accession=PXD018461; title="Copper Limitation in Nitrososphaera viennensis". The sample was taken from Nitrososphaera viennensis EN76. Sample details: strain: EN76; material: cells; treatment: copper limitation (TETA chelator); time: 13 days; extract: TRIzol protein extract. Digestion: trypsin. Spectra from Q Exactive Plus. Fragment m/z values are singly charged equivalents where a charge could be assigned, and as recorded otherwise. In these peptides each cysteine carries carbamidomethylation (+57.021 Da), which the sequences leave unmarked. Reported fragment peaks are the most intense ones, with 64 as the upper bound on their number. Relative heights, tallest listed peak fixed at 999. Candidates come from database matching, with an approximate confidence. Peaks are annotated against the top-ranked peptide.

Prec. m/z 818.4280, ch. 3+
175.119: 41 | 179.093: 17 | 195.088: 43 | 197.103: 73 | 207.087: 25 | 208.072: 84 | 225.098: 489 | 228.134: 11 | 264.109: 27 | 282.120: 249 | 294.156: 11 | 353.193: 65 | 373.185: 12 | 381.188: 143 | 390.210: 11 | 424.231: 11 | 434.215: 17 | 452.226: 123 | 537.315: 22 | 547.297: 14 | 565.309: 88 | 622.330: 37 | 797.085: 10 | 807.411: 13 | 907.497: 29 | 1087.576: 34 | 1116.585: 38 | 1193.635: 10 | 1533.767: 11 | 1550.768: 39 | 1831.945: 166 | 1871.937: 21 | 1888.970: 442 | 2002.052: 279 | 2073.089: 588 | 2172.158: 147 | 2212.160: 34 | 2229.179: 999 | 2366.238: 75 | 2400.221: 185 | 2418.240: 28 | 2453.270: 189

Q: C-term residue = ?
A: Arginine [R].

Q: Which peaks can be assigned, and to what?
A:
2229.179	y_21
2073.089	y_19
225.098	b_2
1888.970	y_17
2002.052	y_18
282.120	b_3
2453.270	precursor
1831.945	y_16
2172.158	y_20
381.188	b_4
452.226	b_5
565.309	b_6
2366.238	y_22
197.103	a_2
353.193	a_4
195.088	int HG
175.119	y_1
1550.768	y_13
622.330	b_7
2212.160	y_21-NH3
907.497	y_8
264.109	b_3-H2O
207.087	b_2-H2O
537.315	a_6
1871.937	y_17-NH3
434.215	b_5-H2O
547.297	b_6-H2O
373.185	y_3-NH3
294.156	int HGV
390.210	y_3
228.134	int GVA
424.231	a_5

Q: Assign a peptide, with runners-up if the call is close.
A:
- SHGVALGPAIGWRDEGLFSITNR - very strong, 99%

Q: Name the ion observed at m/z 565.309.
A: The annotation at m/z 565.309 is b_6, which stands for the first 6 residues (SHGVAL), charge 1+.

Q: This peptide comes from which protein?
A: Voltage-gated potassium channel beta subunit family protein (NVIE_029640, A0A060HW33), residues 157 to 179.